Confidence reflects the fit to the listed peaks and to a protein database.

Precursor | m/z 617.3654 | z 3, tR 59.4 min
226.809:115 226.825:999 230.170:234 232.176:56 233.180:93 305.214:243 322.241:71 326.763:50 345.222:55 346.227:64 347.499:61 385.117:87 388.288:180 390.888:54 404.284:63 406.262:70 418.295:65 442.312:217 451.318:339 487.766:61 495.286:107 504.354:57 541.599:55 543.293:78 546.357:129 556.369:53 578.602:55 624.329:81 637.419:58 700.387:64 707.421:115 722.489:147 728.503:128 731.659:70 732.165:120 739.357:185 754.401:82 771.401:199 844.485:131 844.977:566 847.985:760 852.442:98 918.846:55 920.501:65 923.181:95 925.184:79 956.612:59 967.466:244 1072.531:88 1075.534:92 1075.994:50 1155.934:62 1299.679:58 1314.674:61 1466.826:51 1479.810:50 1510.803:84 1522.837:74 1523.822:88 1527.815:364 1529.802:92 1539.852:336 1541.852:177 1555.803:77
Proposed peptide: [+304.2071]-W[+3.9949]EDLDK[+304.2071]K[+304.2071] (fairly confident, 90%)
Modifications: a TMTpro tag on the N-terminus, oxidation to kynurenine on W1, a TMTpro tag on K6 and a TMTpro tag on K7
Elemental formula: C65[13C]21H139N13[15N]6O24
Monoisotopic mass: 1849.0767 Da
Error: -1.3 ppm
Matched intensity: 18%
Cleavages seen: 6 of 6
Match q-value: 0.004
From protein: Molybdopterin oxidoreductase, iron-sulfur binding subunit (hmoA, Q6MML9)
Protein positions: 173-179
Taxon: Bdellovibrio bacteriovorus
Observed mass: 1849.074 Da
Stretches of unproven order: none
Fragment annotation:
cleaved tag: 305.214
y2++: 442.312
y1+: 451.318
b1+: 495.286
y4++: 556.369
b2+: 624.329
b6++: 700.387
b3+: 739.357
b4+: 852.442
b5+: 967.466

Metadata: The peptides come from proteins digested with trypsin. Note that the instrument was Orbitrap Fusion Lumos.